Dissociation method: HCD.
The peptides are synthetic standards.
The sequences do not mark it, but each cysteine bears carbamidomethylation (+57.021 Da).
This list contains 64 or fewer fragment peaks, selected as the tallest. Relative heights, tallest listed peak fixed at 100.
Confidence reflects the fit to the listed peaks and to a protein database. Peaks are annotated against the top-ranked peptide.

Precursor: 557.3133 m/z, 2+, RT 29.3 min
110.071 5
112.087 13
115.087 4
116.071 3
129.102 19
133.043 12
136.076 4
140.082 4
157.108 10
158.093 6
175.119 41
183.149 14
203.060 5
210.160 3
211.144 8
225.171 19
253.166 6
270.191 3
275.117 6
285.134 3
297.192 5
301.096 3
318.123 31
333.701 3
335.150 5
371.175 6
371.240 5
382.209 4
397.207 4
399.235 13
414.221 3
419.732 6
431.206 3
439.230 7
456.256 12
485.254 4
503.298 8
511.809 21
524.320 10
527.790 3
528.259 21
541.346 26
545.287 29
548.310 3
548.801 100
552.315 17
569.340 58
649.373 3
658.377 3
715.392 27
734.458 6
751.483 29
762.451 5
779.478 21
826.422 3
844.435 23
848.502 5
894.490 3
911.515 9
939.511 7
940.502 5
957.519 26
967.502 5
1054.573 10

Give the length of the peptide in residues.
9 residues.

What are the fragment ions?
548.801  prec-NH3++
569.340  b(5)+
175.119  y(1)+
318.123  y(2)-NH3+
751.483  a(7)+
545.287  y(4)+
715.392  y(6)+
957.519  y(8)+
541.346  a(5)+
844.435  y(7)+
528.259  y(4)-NH3+
779.478  b(7)+
552.315  b(5)-NH3+
183.149  internal-IP-CO
399.235  b(3)+
112.087  imm. R-NH3
133.043  imm. C(cam)
456.256  b(4)+
157.108  y(1)-H2O+
911.515  a(8)+
211.144  internal-IP
439.230  b(4)-NH3+
939.511  b(8)+
158.093  y(1)-NH3+
253.166  b(2)-NH3+
371.175  internal-PIC
335.150  y(2)+
762.451  b(7)-NH3+
371.240  a(3)+
382.209  b(3)-NH3+
397.207  internal-EGIP
548.310  prec-H2O++
270.191  b(2)+
658.377  y(5)+
333.701  b(6)++
431.206  y(3)-NH3+
649.373  b(6)-NH3+
826.422  y(7)-H2O+

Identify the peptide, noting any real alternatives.
RLEGIPICR [almost certain, 99%]

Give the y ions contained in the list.
y1, y2, y4, y5, y6, y7 and y8.

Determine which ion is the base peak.
That peak, m/z 548.801, is prec-NH3++: the whole peptide after loss of ammonia.